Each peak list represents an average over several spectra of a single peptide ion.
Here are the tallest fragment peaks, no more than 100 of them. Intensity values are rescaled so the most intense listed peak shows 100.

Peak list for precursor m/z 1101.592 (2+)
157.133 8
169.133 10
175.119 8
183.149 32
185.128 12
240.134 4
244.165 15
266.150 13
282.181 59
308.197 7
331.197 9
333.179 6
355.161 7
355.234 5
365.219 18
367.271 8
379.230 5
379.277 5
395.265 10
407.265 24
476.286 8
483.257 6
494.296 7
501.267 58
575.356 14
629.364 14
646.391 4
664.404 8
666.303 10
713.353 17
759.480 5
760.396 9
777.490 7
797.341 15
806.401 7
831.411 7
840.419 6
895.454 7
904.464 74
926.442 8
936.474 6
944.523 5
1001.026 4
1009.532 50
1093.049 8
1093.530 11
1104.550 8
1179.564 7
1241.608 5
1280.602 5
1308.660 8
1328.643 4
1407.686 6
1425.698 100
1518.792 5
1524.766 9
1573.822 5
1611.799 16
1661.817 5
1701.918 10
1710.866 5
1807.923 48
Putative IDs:
1) ALPLPVSVPSHC[Carbamidomethyl]ALMKPAADK, 99%
Modified residues: carbamidomethylation on C12; Molecular formula: C98H164N26O27S2; Calculated mass: 2201.1701 Da; Species: Escherichia coli
Fragment matches:
ion	m/z
a2	157.133
b2	185.128
internal PAA	240.134
b3	282.181
internal PLP	308.197
y3	333.179
internal PAAD	355.161
a4	367.271
b4	395.265
internal PLPV	407.265
y5-H2O	483.257
internal PLPVS	494.296
y5	501.267
y6	629.364
internal PSHC[Carbamidomethyl]AL	666.303
y13++	713.353
b8-H2O	759.480
y7	760.396
b8	777.490
y15++	806.401
y17-H2O++	895.454
y17++	904.464
y9	944.523
y19-NH3++	1001.026
y19++	1009.532
y10	1104.550
y11	1241.608
y12	1328.643
y13-H2O	1407.686
y13	1425.698
y14	1524.766
b15	1573.822
y15	1611.799
b16	1701.918
y16	1710.866
y17	1807.923

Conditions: This one is from Escherichia coli. The technique used to fragment the peptides was HCD.